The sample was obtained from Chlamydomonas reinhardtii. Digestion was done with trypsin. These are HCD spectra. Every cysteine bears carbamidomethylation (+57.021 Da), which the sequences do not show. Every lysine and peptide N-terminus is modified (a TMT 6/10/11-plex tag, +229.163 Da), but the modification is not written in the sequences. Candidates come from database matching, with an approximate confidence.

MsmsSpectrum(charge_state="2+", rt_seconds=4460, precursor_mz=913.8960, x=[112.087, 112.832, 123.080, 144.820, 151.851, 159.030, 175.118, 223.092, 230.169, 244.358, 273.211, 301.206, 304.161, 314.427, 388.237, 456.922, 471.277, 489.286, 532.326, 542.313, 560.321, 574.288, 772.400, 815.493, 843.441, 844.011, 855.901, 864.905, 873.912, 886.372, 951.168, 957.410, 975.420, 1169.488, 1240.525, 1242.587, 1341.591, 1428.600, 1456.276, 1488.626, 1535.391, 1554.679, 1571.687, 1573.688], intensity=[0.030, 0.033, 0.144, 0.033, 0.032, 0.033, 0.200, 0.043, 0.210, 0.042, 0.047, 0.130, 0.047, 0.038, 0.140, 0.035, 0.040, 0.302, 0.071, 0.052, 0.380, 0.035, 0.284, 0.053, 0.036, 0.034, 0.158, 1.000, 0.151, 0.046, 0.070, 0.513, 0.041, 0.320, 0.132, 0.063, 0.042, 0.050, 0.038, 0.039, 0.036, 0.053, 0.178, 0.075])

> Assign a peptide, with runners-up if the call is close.
- ASTAPDAGGGGGGGGGS(ph)ER 99%

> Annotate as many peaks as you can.
Imm-R-NH3 = 112.087, y1 = 175.118, tag ion = 230.169, a1 = 273.211, b1 = 301.206, y2 = 304.161, b2 = 388.237, b3-H2O = 471.277, b3 = 489.286, a4 = 532.326, b4-H2O = 542.313, b4 = 560.321, b6 = 772.400, b7 = 843.441, precursor-H3PO4++ = 864.905, y12-H3PO4 = 886.372, y13-H3PO4 = 957.410, y15-H3PO4 = 1169.488, y16-H3PO4 = 1240.525, b14 = 1242.587, y18-H3PO4 = 1428.600, b18-H3PO4 = 1554.679

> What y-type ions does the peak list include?
y1 and y2.

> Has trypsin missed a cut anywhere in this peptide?
No, none.

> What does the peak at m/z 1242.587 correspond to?
At m/z 1242.587: b14, corresponding to the first 14 residues (ASTAPDAGGGGGGG), charge 1+.

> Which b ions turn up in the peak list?
b1, b2, b3, b4, b6, b7 and b14.